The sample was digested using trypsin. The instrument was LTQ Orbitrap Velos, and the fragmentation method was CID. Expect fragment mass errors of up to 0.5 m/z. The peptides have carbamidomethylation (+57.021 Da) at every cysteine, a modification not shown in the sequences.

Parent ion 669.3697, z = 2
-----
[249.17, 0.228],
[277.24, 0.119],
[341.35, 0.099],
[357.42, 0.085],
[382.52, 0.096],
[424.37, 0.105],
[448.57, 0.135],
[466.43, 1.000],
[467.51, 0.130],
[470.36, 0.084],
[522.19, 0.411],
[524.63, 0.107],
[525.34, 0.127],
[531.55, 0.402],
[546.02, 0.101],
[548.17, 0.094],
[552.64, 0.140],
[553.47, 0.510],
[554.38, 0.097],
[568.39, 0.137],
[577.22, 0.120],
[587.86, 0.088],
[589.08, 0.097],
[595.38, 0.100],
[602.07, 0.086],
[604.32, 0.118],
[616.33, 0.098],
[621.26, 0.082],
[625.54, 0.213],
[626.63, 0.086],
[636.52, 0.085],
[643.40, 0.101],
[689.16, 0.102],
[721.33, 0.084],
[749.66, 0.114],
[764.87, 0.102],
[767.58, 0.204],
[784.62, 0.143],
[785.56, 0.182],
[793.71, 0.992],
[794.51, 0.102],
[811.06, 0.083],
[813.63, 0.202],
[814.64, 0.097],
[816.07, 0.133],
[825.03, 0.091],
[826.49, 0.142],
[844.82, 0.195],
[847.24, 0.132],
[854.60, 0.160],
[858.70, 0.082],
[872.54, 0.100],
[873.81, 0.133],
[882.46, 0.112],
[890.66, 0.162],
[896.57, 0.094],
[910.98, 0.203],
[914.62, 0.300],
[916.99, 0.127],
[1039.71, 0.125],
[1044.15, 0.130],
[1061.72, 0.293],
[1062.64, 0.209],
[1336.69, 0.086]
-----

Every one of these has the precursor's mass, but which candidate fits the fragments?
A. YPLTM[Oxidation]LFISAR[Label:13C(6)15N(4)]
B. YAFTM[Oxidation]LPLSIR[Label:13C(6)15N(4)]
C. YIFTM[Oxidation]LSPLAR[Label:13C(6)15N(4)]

The answer is C.

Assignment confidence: very strong
Assigned peaks: 277.24 b(2)+, 424.37 b(3)+, 466.43 y(4)+, 467.51 y(4)+ isotope, 525.34 b(4)+, 531.55 y(9)++, 553.47 y(5)+, 554.38 y(5)+ isotope, 767.58 b(6)-H2O+, 785.56 b(6)+, 813.63 y(7)+, 814.64 y(7)+ isotope, 854.60 b(7)-H2O+, 872.54 b(7)+, 896.57 y(8)-H2O+, 914.62 y(8)+, 1061.72 y(9)+, 1062.64 y(9)+ isotope